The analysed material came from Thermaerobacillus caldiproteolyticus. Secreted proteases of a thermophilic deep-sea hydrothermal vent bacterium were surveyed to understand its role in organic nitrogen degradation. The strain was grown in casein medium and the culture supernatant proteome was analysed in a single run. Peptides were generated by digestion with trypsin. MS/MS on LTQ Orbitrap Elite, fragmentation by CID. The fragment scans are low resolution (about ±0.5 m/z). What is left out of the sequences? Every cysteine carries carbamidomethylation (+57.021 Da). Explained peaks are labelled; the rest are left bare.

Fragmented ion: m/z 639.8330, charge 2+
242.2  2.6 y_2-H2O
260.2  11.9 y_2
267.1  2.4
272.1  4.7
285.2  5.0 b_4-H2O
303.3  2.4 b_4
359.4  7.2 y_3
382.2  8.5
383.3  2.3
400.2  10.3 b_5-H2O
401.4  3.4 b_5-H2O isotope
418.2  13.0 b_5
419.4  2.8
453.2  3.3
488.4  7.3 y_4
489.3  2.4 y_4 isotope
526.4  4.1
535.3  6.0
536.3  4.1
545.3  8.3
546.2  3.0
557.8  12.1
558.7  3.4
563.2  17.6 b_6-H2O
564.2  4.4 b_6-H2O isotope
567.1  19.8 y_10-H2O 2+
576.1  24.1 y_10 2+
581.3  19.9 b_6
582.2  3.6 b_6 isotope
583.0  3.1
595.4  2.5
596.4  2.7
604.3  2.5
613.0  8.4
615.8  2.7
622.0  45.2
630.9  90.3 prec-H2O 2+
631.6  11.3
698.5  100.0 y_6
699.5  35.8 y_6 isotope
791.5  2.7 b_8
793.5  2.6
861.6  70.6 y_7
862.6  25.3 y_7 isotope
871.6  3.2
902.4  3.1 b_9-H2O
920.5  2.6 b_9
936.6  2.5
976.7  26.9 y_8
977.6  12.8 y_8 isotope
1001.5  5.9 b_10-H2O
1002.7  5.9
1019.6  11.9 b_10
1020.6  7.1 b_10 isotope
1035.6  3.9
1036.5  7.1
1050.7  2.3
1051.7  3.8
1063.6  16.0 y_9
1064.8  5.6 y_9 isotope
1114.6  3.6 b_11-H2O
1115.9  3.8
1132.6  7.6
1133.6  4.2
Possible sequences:
1. AGSSDYPIEVLK (99%)
Formula: C57H91N13O20
Share of listed intensity explained: 75%
Cleavages seen: 8 of 11
Protein: Oligopeptidase F (HNR31_001708, A0A7V9Z6F6)
Position in protein: 562-573
Protein's organism: Thermaerobacillus caldiproteolyticus
Observed mass: 1277.651 Da